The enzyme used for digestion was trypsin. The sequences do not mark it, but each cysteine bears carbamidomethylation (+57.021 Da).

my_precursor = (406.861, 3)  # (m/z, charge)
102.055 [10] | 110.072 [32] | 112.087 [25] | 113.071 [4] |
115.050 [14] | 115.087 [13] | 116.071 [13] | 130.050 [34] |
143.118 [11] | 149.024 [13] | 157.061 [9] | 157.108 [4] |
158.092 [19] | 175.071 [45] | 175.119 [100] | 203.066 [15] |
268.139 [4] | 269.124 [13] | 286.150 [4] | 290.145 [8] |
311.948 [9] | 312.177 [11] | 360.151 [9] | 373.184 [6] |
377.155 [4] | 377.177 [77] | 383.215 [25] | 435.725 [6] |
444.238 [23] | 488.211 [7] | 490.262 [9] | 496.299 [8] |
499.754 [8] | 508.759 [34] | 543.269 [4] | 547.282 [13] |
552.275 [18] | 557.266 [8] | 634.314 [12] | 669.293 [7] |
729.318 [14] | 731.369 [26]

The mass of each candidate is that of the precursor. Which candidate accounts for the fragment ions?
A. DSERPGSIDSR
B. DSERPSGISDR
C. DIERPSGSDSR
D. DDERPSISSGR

Selected: B, DSERPSGISDR.

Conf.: 99%
Peak labels:
175.119 y1
290.145 y2
377.177 y3
490.262 y4
547.282 y5
634.314 y6
731.369 y7
444.238 y8++
508.759 y9++
552.275 y10++
203.066 b2
488.211 b4
729.318 b7
157.108 y1-H2O
158.092 y1-NH3
360.151 y3-NH3
435.725 y8-NH3++
499.754 y9-H2O++
543.269 y10-H2O++
175.071 a2
268.139 internal ER-H2O
286.150 internal ER
373.184 internal SER
102.055 imm E
112.087 imm R-NH3